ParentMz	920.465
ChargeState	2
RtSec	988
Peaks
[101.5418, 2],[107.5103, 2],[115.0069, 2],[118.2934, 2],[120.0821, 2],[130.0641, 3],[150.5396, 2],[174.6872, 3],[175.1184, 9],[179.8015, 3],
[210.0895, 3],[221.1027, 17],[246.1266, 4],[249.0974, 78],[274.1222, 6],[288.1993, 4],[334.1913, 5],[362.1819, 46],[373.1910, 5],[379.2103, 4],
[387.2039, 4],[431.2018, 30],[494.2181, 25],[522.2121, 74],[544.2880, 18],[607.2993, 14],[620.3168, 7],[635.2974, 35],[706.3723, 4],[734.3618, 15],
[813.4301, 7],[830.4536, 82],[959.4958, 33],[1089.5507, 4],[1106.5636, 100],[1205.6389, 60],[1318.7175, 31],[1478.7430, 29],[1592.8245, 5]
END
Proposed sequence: (pyro)-QHLC(cam)LVFEPLSMNLR
ID confidence: 99%
Other possibilities: none found
Mods: cyclisation to pyroglutamate on the N-terminus and carbamidomethylation on C4
Molecular formula: C82H130N22O22S2
Calculated mass: 1838.9171 Da
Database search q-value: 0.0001
Fragment ions: y1 +R at 175.1184; y2 +L at 288.1993; y5 +SMN at 620.3168; y7 +PL at 830.4536; y8 +E at 959.4958; y9 +F at 1106.5636; y10 +V at 1205.6389; y11 +L at 1318.7175; y12 +C(cam) at 1478.7430; b2 +(pyro)-QH at 249.0974; b3 +L at 362.1819; b4 +C(cam) at 522.2121; b5 +L at 635.2974; b6 +V at 734.3618; y7-NH3 at 813.4301; a2 at 221.1027; a4 at 494.2181; a5 at 607.2993; a6 at 706.3723; internal-LC(cam)-CO at 246.1266; internal-LC(cam) at 274.1222; internal-C(cam)LV at 373.1910; internal-LC(cam)L at 387.2039; immonium F at 120.0821

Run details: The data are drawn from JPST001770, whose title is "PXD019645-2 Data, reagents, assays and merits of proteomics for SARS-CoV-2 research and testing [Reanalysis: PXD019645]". Cleavage enzyme: trypsin. What were the spectra measured on? Orbitrap Fusion Lumos.